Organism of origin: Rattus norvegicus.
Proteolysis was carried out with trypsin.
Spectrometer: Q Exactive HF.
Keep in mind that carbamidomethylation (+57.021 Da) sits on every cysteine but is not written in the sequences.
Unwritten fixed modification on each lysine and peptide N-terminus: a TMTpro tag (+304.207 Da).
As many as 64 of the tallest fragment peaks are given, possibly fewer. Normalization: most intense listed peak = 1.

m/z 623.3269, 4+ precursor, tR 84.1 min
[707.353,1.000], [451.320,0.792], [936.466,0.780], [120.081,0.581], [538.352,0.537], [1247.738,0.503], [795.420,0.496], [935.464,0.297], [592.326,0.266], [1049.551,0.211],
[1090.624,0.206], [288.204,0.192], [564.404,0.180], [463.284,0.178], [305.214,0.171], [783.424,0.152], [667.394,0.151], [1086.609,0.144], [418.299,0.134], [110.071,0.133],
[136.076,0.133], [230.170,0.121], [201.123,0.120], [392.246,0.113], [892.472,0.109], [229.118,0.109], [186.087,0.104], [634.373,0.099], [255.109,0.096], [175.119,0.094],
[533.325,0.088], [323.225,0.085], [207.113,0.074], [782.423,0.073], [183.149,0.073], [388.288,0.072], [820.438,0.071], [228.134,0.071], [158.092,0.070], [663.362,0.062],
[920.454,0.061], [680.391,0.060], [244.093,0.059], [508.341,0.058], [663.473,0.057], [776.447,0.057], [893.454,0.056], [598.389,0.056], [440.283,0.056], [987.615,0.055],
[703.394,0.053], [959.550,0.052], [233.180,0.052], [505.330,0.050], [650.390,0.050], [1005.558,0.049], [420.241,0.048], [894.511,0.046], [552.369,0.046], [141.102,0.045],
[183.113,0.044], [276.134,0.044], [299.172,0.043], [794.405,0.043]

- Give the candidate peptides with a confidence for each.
  SAEDLDLLNASFQDESK (99%)

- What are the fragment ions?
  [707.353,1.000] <b_4>, [451.320,0.792] <y_1>, [936.466,0.780] <unknown>, [120.081,0.581] <immonium F>, [538.352,0.537] <y_2>, [1247.738,0.503] <unknown>, [795.420,0.496] <unknown>, [935.464,0.297] <b_6>, [592.326,0.266] <b_3>, [1049.551,0.211] <unknown>,
[1090.624,0.206] <unknown>, [288.204,0.192] <unknown>, [564.404,0.180] <unknown>, [463.284,0.178] <b_2>, [305.214,0.171] <intact tag>, [783.424,0.152] <unknown>, [667.394,0.151] <y_3>, [1086.609,0.144] <unknown>, [418.299,0.134] <unknown>, [110.071,0.133] <unknown>,
[136.076,0.133] <unknown>, [230.170,0.121] <unknown>, [201.123,0.120] <int(DL-CO)>, [392.246,0.113] <b_1>, [892.472,0.109] <y_13(2+)>, [229.118,0.109] <int(DL)>, [186.087,0.104] <int(NA)>, [634.373,0.099] <unknown>, [255.109,0.096] <unknown>, [175.119,0.094] <unknown>,
[533.325,0.088] <unknown>, [323.225,0.085] <unknown>, [207.113,0.074] <unknown>, [782.423,0.073] <y_4>, [183.149,0.073] <unknown>, [388.288,0.072] <unknown>, [820.438,0.071] <b_5>, [228.134,0.071] <int(LN)>, [158.092,0.070] <int(NA-CO)>, [663.362,0.062] <unknown>,
[920.454,0.061] <unknown>, [680.391,0.060] <unknown>, [244.093,0.059] <int(QD)>, [508.341,0.058] <unknown>, [663.473,0.057] <unknown>, [776.447,0.057] <unknown>, [893.454,0.056] <y_5-NH3>, [598.389,0.056] <unknown>, [440.283,0.056] <unknown>, [987.615,0.055] <unknown>,
[703.394,0.053] <unknown>, [959.550,0.052] <unknown>, [233.180,0.052] <unknown>, [505.330,0.050] <unknown>, [650.390,0.050] <unknown>, [1005.558,0.049] <unknown>, [420.241,0.048] <unknown>, [894.511,0.046] <unknown>, [552.369,0.046] <unknown>, [141.102,0.045] <unknown>,
[183.113,0.044] <unknown>, [276.134,0.044] <int(FQ)>, [299.172,0.043] <int(LNA)>, [794.405,0.043] <unknown>

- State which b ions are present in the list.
  b1, b2, b3, b4, b5 and b6.